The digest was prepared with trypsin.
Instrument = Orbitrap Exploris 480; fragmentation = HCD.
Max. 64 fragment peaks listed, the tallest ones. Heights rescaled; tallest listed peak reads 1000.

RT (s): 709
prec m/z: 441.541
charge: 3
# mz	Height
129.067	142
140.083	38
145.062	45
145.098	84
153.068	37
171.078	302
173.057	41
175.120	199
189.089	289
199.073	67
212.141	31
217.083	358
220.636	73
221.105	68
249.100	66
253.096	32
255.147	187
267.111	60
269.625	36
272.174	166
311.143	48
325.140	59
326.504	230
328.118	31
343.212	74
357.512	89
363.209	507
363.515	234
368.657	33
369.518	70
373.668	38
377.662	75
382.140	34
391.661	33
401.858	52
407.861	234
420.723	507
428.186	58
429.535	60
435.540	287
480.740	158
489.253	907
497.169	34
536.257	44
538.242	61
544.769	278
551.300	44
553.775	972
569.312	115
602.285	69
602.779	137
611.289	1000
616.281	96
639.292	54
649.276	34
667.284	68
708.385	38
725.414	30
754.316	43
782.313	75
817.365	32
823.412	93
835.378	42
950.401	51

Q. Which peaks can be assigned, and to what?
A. 175.120 is y1, 272.174 is y2, 343.212 is y3, 220.636 is y4++, 569.312 is y5, 725.414 is y6, 363.209 is y6++, 420.723 is y7++, 489.253 is y8++, 326.504 is y8+++, 553.775 is y9++, 369.518 is y9+++, 611.289 is y10++, 407.861 is y10+++, 217.083 is b2, 754.316 is b6, 377.662 is b6++, 255.147 is y2-NH3, 551.300 is y5-H2O, 708.385 is y6-NH3, 823.412 is y7-NH3, 480.740 is y8-NH3++, 544.769 is y9-H2O++, 602.285 is y10-H2O++, 602.779 is y10-NH3++, 199.073 is b2-H2O, 328.118 is b3-H2O, 368.657 is b6-H2O++, 189.089 is a2, 435.540 is precursor-H2O+++, 249.100 is int. EH-H2O, 253.096 is int. HD, 267.111 is int. EH, 382.140 is int. DEH, 497.169 is int. DEHD, 538.242 is int. EHDR

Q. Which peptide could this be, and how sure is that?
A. TDEHDREPAPR
Estimated confidence: very strong, 99%